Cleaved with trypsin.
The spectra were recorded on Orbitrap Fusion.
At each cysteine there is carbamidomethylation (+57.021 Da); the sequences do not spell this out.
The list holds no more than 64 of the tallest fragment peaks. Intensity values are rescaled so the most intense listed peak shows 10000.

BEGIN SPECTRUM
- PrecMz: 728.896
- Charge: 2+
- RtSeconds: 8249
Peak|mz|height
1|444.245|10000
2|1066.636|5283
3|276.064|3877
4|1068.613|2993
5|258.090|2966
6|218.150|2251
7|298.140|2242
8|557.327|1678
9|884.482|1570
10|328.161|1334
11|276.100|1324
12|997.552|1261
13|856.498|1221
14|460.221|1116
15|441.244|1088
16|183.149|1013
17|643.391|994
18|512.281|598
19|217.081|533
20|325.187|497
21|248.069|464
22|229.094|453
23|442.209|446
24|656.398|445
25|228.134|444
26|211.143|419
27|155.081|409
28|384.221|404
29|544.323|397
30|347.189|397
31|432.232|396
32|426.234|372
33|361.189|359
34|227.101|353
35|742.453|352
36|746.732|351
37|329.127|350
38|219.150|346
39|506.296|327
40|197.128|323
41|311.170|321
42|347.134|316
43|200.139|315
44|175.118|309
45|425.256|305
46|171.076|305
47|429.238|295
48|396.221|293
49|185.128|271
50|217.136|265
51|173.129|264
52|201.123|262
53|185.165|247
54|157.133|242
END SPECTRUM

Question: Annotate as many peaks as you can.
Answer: [(157.13, "LA-CO internal"), (183.15, "LP-CO internal"), (185.13, "LA internal"), (200.14, "y2-H2O"), (201.12, "y2-NH3"), (211.14, "LP internal"), (218.15, "y2"), (227.10, "PE internal"), (228.13, "IN internal"), (229.09, "NN internal"), (258.09, "b3-H2O"), (276.10, "b3"), (298.14, "PEA internal"), (328.16, "NNV internal"), (347.19, "y3"), (426.23, "y4-H2O"), (441.24, "INNV internal"), (442.21, "b5-H2O"), (444.25, "y4"), (460.22, "b5"), (557.33, "y5"), (656.40, "y6"), (884.48, "y8"), (1068.61, "y10")]

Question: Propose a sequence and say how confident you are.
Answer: {"GSMLAINNVLPEAK": "99%"}

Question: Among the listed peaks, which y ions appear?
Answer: y2, y3, y4, y5, y6, y8 and y10.